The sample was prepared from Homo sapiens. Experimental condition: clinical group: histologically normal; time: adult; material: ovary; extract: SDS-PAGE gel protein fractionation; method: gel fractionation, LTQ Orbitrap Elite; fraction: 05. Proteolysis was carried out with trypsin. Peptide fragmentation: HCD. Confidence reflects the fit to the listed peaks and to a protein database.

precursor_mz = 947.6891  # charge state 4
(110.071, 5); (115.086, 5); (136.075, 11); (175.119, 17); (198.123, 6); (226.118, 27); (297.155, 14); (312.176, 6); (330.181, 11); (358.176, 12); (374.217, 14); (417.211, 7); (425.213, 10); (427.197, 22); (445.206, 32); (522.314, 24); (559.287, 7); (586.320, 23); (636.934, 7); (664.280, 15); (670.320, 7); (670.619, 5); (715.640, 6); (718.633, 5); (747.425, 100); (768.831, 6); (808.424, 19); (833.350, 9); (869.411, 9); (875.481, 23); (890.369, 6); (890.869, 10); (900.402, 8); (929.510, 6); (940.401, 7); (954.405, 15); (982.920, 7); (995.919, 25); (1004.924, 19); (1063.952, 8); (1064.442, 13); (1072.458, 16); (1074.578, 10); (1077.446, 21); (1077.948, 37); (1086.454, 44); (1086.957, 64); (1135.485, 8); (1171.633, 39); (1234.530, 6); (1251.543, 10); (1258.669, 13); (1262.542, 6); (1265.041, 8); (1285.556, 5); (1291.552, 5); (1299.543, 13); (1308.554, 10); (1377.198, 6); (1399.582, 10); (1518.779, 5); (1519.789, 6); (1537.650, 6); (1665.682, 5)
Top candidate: SSEPVREDSSGMHHENQTYPPYSPQAQPQPIHR as its M+1 isotope, probability 90%
PTMs: none; Molecular formula: C161H240N50O55S; Monoisotopic mass: 3785.7241 Da; Share of listed intensity explained: 79%; Protein match: Tight junction protein 1 (TJP1, Q07157); Position in protein: 877-909; Taxon: Homo sapiens; Residues the ladder does not order: S1-D8, S9-M12, P21-Y22, Q25-A26, P28-Q29, P30-I31
Peak assignments: y6 (747.425); b19++ isotope (1086.957); b19++ (1086.454); y10 (1171.633); b19-NH3++ (1077.948); int(PPYS) (445.206); int(PQ) (226.118); b18-H2O++ (995.919); y4 (522.314); y10++ (586.320); y7 (875.481); b19-H2O++ (1077.446); b18++ (1004.924); y14++ (808.424); y1 (175.119); b17++ (954.405); y6++ (374.217); int(PQA) (297.155); y11 (1258.669); b23-H2O++ (1299.543); int(YPP) (358.176); Imm-Y (136.075); int(PQAQ) (425.213); b16++ isotope (890.869); b23++ (1308.554); b13 (1399.582); y9 (1074.578); b15++ (833.350); b8 (900.402); b22++ (1265.041); int(PPYSPQ) (670.320); y13 isotope (1519.789); b16++ (890.369); y2 (312.176); int(PQ-CO) (198.123); b12 (1262.542); b14++ (768.831); a12 (1234.530); y13 (1518.779); Imm-H (110.071); b15 (1665.682)